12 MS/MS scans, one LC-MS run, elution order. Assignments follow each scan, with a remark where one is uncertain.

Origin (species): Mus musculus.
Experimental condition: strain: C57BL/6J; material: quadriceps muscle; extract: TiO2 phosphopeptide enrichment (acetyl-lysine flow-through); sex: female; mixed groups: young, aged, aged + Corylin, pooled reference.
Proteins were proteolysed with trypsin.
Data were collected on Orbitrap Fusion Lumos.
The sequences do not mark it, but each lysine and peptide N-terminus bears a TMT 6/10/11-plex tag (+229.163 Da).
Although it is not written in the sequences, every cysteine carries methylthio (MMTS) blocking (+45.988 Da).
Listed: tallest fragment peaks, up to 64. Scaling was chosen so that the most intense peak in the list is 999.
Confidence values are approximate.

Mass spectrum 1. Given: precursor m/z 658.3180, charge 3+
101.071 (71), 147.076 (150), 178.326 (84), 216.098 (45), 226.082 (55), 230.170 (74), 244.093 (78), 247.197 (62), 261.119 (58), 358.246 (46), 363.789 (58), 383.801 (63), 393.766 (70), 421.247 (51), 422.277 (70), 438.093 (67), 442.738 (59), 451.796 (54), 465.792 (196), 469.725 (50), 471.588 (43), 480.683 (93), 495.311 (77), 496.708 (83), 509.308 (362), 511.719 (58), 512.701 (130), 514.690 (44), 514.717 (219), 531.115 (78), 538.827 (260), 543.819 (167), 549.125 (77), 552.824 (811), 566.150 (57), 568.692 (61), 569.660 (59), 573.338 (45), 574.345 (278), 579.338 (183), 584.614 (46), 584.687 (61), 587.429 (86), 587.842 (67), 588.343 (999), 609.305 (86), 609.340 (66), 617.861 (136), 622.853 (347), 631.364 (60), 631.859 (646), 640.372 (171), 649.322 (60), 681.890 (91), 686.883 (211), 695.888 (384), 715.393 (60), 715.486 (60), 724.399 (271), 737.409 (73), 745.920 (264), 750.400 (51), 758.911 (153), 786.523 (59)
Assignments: 147.08 is y(1)+ +Q; 261.12 is y(2)+ +N; 587.43 is b(1)+ +K; 715.49 is b(2)+ +Q; 358.25 is b(2)++; 786.52 is b(3)+ +A; 393.77 is b(3)++; 422.28 is b(4)++ +G; 465.79 is b(5)++ +S; 509.31 is b(6)++ +S; 552.82 is b(7)++ +S; 588.34 is b(8)++ +A; 631.86 is b(9)++ +S; 695.89 is b(10)++ +Q; 724.40 is b(11)++ +G; 244.09 is y(2)-NH3+; 543.82 is b(7)-H2O++; 579.34 is b(8)-H2O++; 622.85 is b(9)-H2O++; 686.88 is b(10)-H2O++; 715.39 is b(11)-H2O++; 216.10 is internal SQ; 101.07 is immonium Q; 230.17 is intact tag
Rank 1: KQAGSSSASQGCNNQ with an M+2 precursor, very likely / KQAGSSSASQGCN[Deamidated]NQ with an M+1 precursor, long shot
Deamidation and a 13C precursor both add about 1 Da.

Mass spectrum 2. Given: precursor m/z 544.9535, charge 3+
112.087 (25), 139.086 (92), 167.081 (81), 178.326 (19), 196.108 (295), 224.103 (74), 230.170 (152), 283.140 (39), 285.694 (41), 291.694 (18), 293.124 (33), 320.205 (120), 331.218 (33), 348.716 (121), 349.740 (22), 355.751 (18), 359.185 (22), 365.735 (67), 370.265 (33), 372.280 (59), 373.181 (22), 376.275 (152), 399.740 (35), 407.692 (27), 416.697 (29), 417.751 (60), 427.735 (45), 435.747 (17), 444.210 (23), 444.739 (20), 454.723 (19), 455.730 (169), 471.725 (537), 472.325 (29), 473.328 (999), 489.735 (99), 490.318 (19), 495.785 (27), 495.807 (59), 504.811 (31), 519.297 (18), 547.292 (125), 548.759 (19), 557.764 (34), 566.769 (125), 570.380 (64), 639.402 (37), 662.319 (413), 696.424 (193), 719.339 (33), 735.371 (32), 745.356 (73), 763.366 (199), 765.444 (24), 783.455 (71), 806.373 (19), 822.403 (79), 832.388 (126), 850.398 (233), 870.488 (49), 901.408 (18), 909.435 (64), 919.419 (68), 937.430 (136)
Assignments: 376.28 is y(1)+ +K; 473.33 is y(2)+ +P; 570.38 is y(3)+ +P; 285.69 is y(3)++; 639.40 is y(4)+ +S[Dehydrated]; 320.21 is y(4)++; 696.42 is y(5)+ +G; 348.72 is y(5)++; 783.46 is y(6)+ +S; 870.49 is y(7)+ +S; 435.75 is y(7)++; 331.22 is b(1)+ +T; 547.29 is b(3)+ +SE; 662.32 is b(4)+ +D; 763.37 is b(5)+ +T; 850.40 is b(6)+ +S; 937.43 is b(7)+ +S; 765.44 is y(6)-H2O+; 745.36 is b(5)-H2O+; 832.39 is b(6)-H2O+; 919.42 is b(7)-H2O+; 519.30 is a(3)+; 735.37 is a(5)+; 822.40 is a(6)+; 909.44 is a(7)+; 139.09 is internal S[Dehydrated]P-CO; 167.08 is internal S[Dehydrated]P; 224.10 is internal GS[Dehydrated]P; 230.17 is intact tag
Rank 1: TSEDTSSGS[Dehydrated]PPK, very likely

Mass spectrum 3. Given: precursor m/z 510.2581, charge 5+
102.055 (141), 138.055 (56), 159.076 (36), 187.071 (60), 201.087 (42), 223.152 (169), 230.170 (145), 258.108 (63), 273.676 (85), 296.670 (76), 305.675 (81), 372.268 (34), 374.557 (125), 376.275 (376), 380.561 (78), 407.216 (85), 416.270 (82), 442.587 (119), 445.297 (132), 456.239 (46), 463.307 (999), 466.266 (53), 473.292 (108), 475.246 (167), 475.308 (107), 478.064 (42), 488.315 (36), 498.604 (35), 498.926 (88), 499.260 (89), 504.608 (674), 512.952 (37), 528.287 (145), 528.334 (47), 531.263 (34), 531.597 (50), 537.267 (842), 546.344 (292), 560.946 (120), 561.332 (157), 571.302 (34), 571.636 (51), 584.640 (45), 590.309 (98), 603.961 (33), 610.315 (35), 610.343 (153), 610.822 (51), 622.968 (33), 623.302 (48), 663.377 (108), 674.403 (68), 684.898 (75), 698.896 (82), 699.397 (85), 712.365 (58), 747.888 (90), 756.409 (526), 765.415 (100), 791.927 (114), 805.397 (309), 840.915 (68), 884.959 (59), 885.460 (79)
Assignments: 376.28 is y(1)+ +K; 463.31 is y(2)+ +S; 610.34 is y(3)+ +M[Oxidation]; 305.68 is y(3)++; 372.27 is b(2)++ +KR; 610.32 is b(6)++; 407.22 is b(6)+++; 456.24 is b(7)+++ +F; 712.37 is b(8)++ +G; 475.25 is b(8)+++; 747.89 is b(9)++ +A; 498.93 is b(9)+++; 805.40 is b(10)++ +D; 537.27 is b(10)+++; 840.92 is b(11)++ +A; 560.95 is b(11)+++; 603.96 is b(12)+++ +Q[Deamidated]; 622.97 is b(13)+++ +G; 445.30 is y(2)-H2O+; 223.15 is y(2)-H2O++; 546.34 is y(3)-CH4SO+; 273.68 is y(3)-CH4SO++; 296.67 is y(3)-H2O++; 674.40 is y(5)-CH4SO+; 475.31 is b(4)-H3PO4++; 561.33 is b(6)-H3PO4++; 698.90 is b(9)-H3PO4++; 756.41 is b(10)-H3PO4++; 791.93 is b(11)-H3PO4++; 884.96 is b(13)-H3PO4++; 159.08 is internal AD-CO; 187.07 is internal AD; 201.09 is internal AQ[Deamidated]; 258.11 is internal ADA; 230.17 is intact tag; 499.26 is b(9)+++ isotope; 610.82 is b(6)++ isotope; 623.30 is b(13)+++ isotope; 699.40 is b(9)-H3PO4++ isotope; 885.46 is b(13)-H3PO4++ isotope
Rank 1: KRHS[Phospho]GDFGADAQ[Deamidated]GAM[Oxidation]SK, toss-up / KRHS[Phospho]GDFGADAQGAM[Oxidation]SK with an M+1 precursor, long shot
Deamidation and a 13C precursor both add about 1 Da.

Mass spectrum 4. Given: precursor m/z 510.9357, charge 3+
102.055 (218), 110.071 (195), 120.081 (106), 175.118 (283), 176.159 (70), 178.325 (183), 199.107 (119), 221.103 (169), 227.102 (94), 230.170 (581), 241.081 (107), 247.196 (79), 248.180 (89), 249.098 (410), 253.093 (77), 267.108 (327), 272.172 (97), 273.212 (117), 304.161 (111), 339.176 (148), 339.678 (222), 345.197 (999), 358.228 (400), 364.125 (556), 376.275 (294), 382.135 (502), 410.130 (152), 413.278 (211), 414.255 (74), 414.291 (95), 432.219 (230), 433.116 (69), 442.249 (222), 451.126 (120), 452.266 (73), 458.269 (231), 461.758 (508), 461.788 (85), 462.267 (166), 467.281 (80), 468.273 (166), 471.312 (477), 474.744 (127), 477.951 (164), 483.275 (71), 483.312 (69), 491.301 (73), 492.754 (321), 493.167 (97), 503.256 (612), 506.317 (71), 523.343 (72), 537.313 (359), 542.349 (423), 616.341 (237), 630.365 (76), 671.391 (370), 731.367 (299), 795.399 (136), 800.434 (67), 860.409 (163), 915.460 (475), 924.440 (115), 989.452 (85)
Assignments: 175.12 is y(1)+ +R; 304.16 is y(2)+ +Q[Deamidated]; 432.22 is y(3)+ +Q; 503.26 is y(4)+ +A; 616.34 is y(5)+ +L; 731.37 is y(6)+ +D; 860.41 is y(7)+ +E; 989.45 is y(8)+ +E; 358.23 is b(1)+ +Q; 471.31 is b(2)+ +L; 542.35 is b(3)+ +A; 671.39 is b(4)+ +E; 800.43 is b(5)+ +E; 915.46 is b(6)+ +D; 102.06 is immonium E; 230.17 is intact tag
Rank 1: QLAEEDLAQQ[Deamidated]R, very likely

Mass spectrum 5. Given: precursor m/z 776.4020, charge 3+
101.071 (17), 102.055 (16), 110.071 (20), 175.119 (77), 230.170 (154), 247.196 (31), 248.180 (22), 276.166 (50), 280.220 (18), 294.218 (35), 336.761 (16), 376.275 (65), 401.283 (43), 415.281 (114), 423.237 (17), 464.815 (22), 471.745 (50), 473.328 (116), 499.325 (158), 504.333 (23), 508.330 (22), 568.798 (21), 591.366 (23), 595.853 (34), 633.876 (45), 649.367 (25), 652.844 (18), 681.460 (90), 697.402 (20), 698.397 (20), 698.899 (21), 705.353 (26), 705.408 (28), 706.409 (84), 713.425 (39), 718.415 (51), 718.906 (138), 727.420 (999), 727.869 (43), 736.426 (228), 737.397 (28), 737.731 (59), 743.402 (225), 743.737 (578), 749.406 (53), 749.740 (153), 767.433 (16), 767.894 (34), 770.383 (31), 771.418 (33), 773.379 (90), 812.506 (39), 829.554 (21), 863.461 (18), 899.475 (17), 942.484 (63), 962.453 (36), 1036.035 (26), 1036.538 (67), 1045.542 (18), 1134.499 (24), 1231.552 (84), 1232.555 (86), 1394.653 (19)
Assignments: 175.12 is y(1)+ +R; 276.17 is y(2)+ +T; 705.35 is y(6)+; 962.45 is y(8)+ +EQ; 1134.50 is y(10)+ +GD; 1231.55 is y(11)+ +P; 294.22 is b(1)++ +K; 829.55 is b(3)+ +LE; 415.28 is b(3)++; 464.82 is b(4)++ +V; 499.33 is b(5)-H3PO4++; 633.88 is b(8)-H3PO4++; 698.40 is b(9)-H3PO4++; 743.40 is p-H3PO4+++; 770.38 is p-NH3+++; 101.07 is immonium Q; 102.06 is immonium E; 230.17 is intact tag; 698.90 is b(9)-H3PO4++ isotope; 743.74 is p-H3PO4+++ isotope; 1232.56 is y(11)+ isotope
Rank 1: KLEVS[Phospho]PGDEQSNVETR with an M+1 precursor, very likely

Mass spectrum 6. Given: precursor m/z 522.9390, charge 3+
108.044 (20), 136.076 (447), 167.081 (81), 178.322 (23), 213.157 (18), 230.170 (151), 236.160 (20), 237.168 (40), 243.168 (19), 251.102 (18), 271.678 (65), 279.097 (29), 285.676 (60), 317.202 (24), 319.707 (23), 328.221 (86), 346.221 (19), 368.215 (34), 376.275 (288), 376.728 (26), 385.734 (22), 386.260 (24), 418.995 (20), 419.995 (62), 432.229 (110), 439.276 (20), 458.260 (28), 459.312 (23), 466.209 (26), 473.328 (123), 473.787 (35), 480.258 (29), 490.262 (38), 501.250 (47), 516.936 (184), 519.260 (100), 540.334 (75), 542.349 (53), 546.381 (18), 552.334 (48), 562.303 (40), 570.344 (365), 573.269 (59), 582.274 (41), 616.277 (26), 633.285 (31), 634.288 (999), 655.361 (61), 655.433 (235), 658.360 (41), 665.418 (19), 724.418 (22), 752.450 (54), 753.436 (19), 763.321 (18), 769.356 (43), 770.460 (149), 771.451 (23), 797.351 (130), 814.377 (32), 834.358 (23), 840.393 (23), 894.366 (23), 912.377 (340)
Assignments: 376.28 is y(1)+ +K; 473.33 is y(2)+ +P; 237.17 is y(2)++; 542.35 is y(3)+ +S[Dehydrated]; 271.68 is y(3)++; 655.43 is y(4)+ +L; 328.22 is y(4)++; 770.46 is y(5)+ +D; 385.73 is y(5)++; 317.20 is b(1)+ +S; 432.23 is b(2)+ +D; 519.26 is b(3)+ +S; 634.29 is b(4)+ +D; 797.35 is b(5)+ +Y; 912.38 is b(6)+ +D; 319.71 is y(4)-NH3++; 752.45 is y(5)-H2O+; 753.44 is y(5)-NH3+; 376.73 is y(5)-H2O++; 458.26 is y(6)-H2O++; 501.25 is b(3)-H2O+; 616.28 is b(4)-H2O+; 894.37 is b(6)-H2O+; 769.36 is a(5)+; 516.94 is p-H2O+++; 167.08 is internal S[Dehydrated]P; 251.10 is internal DY-CO; 279.10 is internal DY; 136.08 is immonium Y; 230.17 is intact tag
Rank 1: SDSDYDLS[Dehydrated]PK, very likely

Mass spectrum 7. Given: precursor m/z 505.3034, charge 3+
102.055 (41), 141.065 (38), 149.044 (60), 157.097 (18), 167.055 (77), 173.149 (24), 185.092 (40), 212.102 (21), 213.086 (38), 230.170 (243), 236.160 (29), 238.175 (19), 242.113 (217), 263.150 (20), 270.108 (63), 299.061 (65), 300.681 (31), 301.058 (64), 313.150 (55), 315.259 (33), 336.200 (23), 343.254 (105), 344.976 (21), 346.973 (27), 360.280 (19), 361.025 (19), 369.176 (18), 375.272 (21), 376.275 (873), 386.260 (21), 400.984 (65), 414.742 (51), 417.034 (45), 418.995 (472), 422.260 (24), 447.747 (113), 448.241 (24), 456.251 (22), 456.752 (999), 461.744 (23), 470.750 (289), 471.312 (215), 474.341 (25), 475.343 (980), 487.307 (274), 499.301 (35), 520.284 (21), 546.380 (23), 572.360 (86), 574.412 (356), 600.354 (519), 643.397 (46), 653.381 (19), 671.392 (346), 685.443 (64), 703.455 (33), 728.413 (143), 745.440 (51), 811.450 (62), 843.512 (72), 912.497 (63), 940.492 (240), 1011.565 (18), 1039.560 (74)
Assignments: 376.28 is y(1)+ +K; 475.34 is y(2)+ +V; 238.18 is y(2)++; 574.41 is y(3)+ +V; 703.46 is y(4)+ +E; 843.51 is y(6)+ +GT[Dehydrated]; 422.26 is y(6)++; 343.25 is b(1)+ +I; 471.31 is b(2)+ +Q; 600.35 is b(3)+ +E; 671.39 is b(4)+ +A; 728.41 is b(5)+ +G; 811.45 is b(6)+ +T[Dehydrated]; 940.49 is b(7)+ +E; 1039.56 is b(8)+ +V; 685.44 is y(4)-H2O+; 653.38 is b(4)-H2O+; 315.26 is a(1)+; 572.36 is a(3)+; 643.40 is a(4)+; 912.50 is a(7)+; 1011.57 is a(8)+; 499.30 is p-H2O+++; 141.07 is internal GT[Dehydrated]; 185.09 is internal T[Dehydrated]E-CO; 212.10 is internal AGT[Dehydrated]; 213.09 is internal T[Dehydrated]E; 270.11 is internal GT[Dehydrated]E; 369.18 is internal GT[Dehydrated]EV; 102.06 is immonium E; 230.17 is intact tag
Rank 1: IQEAGT[Dehydrated]EVVK, very likely

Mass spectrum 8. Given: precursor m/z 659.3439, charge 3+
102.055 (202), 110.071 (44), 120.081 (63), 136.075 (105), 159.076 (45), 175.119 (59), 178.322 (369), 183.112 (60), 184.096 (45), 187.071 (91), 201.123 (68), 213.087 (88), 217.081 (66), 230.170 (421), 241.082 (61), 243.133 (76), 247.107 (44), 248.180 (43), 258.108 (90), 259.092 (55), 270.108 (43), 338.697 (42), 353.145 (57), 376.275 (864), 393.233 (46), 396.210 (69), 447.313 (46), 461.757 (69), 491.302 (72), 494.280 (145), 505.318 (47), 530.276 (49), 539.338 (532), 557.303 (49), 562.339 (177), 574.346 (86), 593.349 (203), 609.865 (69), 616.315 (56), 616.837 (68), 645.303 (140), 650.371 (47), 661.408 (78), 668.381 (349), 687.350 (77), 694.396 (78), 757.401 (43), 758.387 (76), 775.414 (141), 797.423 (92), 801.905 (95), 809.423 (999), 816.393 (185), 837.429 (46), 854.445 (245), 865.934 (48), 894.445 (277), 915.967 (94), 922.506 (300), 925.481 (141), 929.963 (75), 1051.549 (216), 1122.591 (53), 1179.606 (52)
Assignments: 376.28 is y(1)+ +K; 539.34 is y(2)+ +Y; 668.38 is y(3)+ +E; 797.42 is y(4)+ +E; 854.45 is y(5)+ +G; 925.48 is y(6)+ +A; 393.23 is b(1)+ +Y; 494.28 is b(2)+ +T; 593.35 is b(3)+ +V; 694.40 is b(4)+ +T; 809.42 is b(5)+ +D; 922.51 is b(6)+ +L; 1051.55 is b(7)+ +Q[Deamidated]; 1122.59 is b(8)+ +A; 1179.61 is b(9)+ +G; 650.37 is y(3)-H2O+; 159.08 is internal GE-CO; 183.11 is internal TV-H2O; 187.07 is internal GE; 201.12 is internal TV; 217.08 is internal TD; 241.08 is internal EE-H2O; 243.13 is internal LQ[Deamidated]; 258.11 is internal Q[Deamidated]AG; 259.09 is internal EE; 102.06 is immonium E; 136.08 is immonium Y; 230.17 is intact tag
Rank 1: YTVTDLQ[Deamidated]AGEEYK, near certain

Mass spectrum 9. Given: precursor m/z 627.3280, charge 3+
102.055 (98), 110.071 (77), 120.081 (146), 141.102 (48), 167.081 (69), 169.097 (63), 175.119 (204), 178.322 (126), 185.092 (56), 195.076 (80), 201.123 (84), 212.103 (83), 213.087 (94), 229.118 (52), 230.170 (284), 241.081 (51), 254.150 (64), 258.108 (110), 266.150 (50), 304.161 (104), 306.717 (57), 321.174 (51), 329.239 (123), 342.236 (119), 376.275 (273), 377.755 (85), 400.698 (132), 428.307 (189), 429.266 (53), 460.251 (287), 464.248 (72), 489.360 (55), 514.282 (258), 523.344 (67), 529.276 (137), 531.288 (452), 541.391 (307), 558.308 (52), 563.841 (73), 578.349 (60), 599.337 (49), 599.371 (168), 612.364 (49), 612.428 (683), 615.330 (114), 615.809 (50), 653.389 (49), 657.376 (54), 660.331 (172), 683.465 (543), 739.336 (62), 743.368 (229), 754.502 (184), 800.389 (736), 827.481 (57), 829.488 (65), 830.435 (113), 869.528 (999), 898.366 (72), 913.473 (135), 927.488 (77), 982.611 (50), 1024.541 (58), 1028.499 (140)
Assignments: 175.12 is y(1)+ +R; 304.16 is y(2)+ +Q[Deamidated]; 460.25 is y(4)+ +GV; 531.29 is y(5)+ +A; 266.15 is y(5)++; 660.33 is y(6)+ +E; 898.37 is y(8)+ +GT[Phospho]; 329.24 is b(1)+ +V; 428.31 is b(2)+ +V; 541.39 is b(3)+ +L; 612.43 is b(4)+ +A; 683.47 is b(5)+ +A; 754.50 is b(6)+ +A; 869.53 is b(7)+ +D; 982.61 is b(8)+ +L; 743.37 is y(7)-H3PO4+; 800.39 is y(8)-H3PO4+; 400.70 is y(8)-H3PO4++; 913.47 is y(9)-H3PO4+; 1028.50 is y(10)-H3PO4+; 201.12 is internal DL-CO; 229.12 is internal DL; 258.11 is internal AAD; 102.06 is immonium E; 230.17 is intact tag
Rank 1: VVLAAADLGT[Phospho]EAGVQ[Deamidated]R, very likely

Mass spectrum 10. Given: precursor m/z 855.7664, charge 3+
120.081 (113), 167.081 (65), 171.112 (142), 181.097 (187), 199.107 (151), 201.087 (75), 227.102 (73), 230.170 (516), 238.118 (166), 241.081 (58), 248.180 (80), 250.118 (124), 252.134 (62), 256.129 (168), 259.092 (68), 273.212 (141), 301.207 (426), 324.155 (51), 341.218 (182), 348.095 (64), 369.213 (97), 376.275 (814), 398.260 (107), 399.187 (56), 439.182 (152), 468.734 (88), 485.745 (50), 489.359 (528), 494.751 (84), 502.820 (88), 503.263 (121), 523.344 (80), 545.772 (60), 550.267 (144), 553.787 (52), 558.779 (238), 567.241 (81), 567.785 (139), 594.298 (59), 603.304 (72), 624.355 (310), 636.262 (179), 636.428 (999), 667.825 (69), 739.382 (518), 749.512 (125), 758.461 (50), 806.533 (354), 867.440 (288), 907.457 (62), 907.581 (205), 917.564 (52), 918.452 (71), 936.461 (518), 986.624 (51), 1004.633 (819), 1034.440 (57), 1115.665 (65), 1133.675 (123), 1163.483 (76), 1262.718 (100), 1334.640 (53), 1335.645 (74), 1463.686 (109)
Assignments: 376.28 is y(1)+ +K; 489.36 is y(2)+ +L; 636.43 is y(3)+ +F; 749.51 is y(4)+ +I; 806.53 is y(5)+ +G; 907.58 is y(6)+ +T; 1004.63 is y(7)+ +P; 502.82 is y(7)++; 1133.68 is y(8)+ +E; 1262.72 is y(9)+ +E; 301.21 is b(1)+ +A; 398.26 is b(2)+ +P; 624.36 is b(4)+ +PE; 739.38 is b(5)+ +D; 867.44 is b(6)+ +Q; 1034.44 is b(7)+ +S[Phospho]; 986.62 is y(7)-H2O+; 1115.67 is y(8)-H2O+; 936.46 is b(7)-H3PO4+; 1334.64 is b(11)-H3PO4+; 1463.69 is b(12)-H3PO4+; 273.21 is a(1)+; 171.11 is internal GI; 181.10 is internal PT-H2O; 199.11 is internal PT; 201.09 is internal AE; 227.10 is internal PE; 238.12 is internal PTG-H2O; 241.08 is internal EE-H2O; 256.13 is internal PTG; 259.09 is internal EE; 324.16 is internal PPE; 369.21 is internal PTGI; 399.19 is internal PTAE; 439.18 is internal PPED; 567.24 is internal PPEDQ; 120.08 is immonium F; 230.17 is intact tag; 1335.65 is b(11)-H3PO4+ isotope
Rank 1: APPEDQS[Phospho]PTAEEPTGIFLK, near certain

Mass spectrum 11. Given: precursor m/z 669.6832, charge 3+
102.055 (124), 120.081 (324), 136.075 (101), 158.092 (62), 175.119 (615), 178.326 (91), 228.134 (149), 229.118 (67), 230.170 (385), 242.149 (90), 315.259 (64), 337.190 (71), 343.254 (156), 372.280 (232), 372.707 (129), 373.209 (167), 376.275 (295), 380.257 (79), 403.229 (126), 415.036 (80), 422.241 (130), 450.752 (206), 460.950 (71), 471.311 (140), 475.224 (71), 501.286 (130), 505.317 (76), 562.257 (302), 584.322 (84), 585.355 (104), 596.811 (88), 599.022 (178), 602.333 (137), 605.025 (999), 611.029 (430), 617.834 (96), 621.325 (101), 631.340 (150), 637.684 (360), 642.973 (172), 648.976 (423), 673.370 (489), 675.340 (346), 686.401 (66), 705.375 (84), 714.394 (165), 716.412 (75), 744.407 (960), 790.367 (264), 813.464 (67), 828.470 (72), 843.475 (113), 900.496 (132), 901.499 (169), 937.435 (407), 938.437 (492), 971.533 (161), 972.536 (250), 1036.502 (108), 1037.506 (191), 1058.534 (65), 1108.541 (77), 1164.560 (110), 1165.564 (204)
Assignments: 175.12 is y(1)+ +R; 475.22 is y(4)+ +NAD; 562.26 is y(5)+ +S; 675.34 is y(6)+ +I; 790.37 is y(7)+ +D; 937.44 is y(8)+ +F; 1036.50 is y(9)+ +V; 1164.56 is y(11)+ +GA; 501.29 is b(3)+ +GVD; 602.33 is b(4)+ +T; 673.37 is b(5)+ +A; 744.41 is b(6)+ +A; 843.48 is b(7)+ +V; 900.50 is b(8)+ +G; 971.53 is b(9)+ +A; 158.09 is y(1)-NH3+; 584.32 is b(4)-H2O+; 716.41 is a(6)+; 228.13 is internal AVG; 242.15 is internal AAV; 120.08 is immonium F; 230.17 is intact tag
Rank 1: GVDTAAVGAVFDISNADR, near certain

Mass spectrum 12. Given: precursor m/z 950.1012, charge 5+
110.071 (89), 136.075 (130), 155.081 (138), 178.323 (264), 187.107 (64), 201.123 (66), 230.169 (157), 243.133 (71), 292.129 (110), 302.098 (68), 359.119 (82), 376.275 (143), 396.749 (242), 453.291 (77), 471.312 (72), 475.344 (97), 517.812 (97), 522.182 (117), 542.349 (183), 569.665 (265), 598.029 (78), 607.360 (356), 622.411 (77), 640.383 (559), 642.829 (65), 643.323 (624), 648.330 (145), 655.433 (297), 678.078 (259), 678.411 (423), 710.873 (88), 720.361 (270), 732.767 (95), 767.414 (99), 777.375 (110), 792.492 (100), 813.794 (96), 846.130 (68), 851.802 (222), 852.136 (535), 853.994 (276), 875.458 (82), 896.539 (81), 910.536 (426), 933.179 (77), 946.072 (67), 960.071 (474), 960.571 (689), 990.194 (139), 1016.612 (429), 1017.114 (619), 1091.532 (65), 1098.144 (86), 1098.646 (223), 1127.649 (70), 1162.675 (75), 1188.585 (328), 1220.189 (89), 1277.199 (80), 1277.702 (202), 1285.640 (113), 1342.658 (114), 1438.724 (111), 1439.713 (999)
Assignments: 648.33 is y(6)+; 777.38 is y(7)+ +Q[Deamidated]; 1091.53 is y(10)+ +TNV; 1188.59 is y(11)+ +P; 1285.64 is y(12)+ +P; 643.32 is y(12)++; 1342.66 is y(13)+ +G; 1439.71 is y(14)+ +P; 720.36 is y(14)++; 471.31 is b(2)+ +LQ; 542.35 is b(3)+ +A; 655.43 is b(4)+ +I; 792.49 is b(5)+ +H; 396.75 is b(5)++; 453.29 is b(6)++ +L; 517.81 is b(7)++ +E; 853.99 is b(11)++; 569.67 is b(11)+++; 910.54 is b(12)++ +I; 607.36 is b(12)+++; 960.07 is b(13)++ +V; 640.38 is b(13)+++; 1016.61 is b(14)++ +I; 678.08 is b(14)+++; 1098.14 is b(15)++ +Y; 1277.20 is b(18)++ +QDD; 851.80 is b(18)+++; 155.08 is internal PG; 187.11 is internal VS; 243.13 is internal LE; 292.13 is internal YQ; 302.10 is internal EGD; 359.12 is internal QDD; 522.18 is internal YQDD; 110.07 is immonium H; 136.08 is immonium Y; 230.17 is intact tag; 678.41 is b(14)+++ isotope; 852.14 is b(18)+++ isotope; 960.57 is b(13)++ isotope; 1017.11 is b(14)++ isotope; 1277.70 is b(18)++ isotope
Rank 1: LQAIHLEGEKEIVIYQDDLEGDVQIPGPPTNVQ[Deamidated]ASEVSR, toss-up / LQAIHLEGEKEIVIYQDDLEGDVQIPGPPTN[Deamidated]VQASEVSR, toss-up
The fragments leave the site open.